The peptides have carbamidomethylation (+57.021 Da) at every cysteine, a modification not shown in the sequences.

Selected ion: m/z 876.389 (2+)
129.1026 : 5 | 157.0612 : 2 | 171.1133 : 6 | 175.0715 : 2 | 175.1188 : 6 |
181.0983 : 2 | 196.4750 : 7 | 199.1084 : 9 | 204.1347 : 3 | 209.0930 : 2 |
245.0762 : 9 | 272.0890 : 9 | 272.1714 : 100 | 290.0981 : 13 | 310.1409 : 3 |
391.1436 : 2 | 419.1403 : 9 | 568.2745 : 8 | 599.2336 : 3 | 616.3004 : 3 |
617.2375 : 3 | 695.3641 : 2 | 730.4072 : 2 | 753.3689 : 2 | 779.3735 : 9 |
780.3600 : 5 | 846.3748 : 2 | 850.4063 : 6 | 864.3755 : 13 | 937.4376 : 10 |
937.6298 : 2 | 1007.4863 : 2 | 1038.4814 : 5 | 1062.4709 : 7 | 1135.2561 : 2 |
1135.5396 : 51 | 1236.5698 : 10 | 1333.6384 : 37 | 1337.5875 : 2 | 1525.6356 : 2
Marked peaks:
- 175.1188: y1
- 272.1714: y2
- 616.3004: y5
- 779.3735: y6
- 850.4063: y7
- 937.4376: y8
- 1038.4814: y9
- 1135.5396: y10
- 568.2745: y10²⁺
- 1333.6384: y12
- 175.0715: b2
- 290.0981: b3
- 419.1403: b4
- 617.2375: b6
- 780.3600: y14-H2O²⁺
- 157.0612: b2-H2O
- 272.0890: b3-H2O
- 599.2336: b6-H2O
- 391.1436: a4
- 171.1133: int. PT-CO
- 181.0983: int. PT-H2O
- 199.1084: int. PT
- 245.0762: int. DE
Proposed peptide: SSDEPTPTSAYQTDPR
Est. probability: 99%
Other contenders: -
PTMs: none | Molecular formula: C72H110N20O31 | Backbone bonds with an ion: 11 of 15 | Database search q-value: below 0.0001 | Source protein: MEK2 (mek2, A0A8S8ZHY0) | Organism: Sordaria macrospora | Measured neutral mass: 1750.763 Da | Order taken from the database: P5-T6, Q12-D14

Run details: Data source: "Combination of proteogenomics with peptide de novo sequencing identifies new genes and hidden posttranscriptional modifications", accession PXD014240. The sample was obtained from Sordaria macrospora. Recorded for this sample: strain: R19027 (wild type); genotype: wild type; genome: PRJNA391581; material: mycelium; time: 7 days; medium: BMM liquid medium; method: trypsin digestion, pH 8. The protease here was trypsin.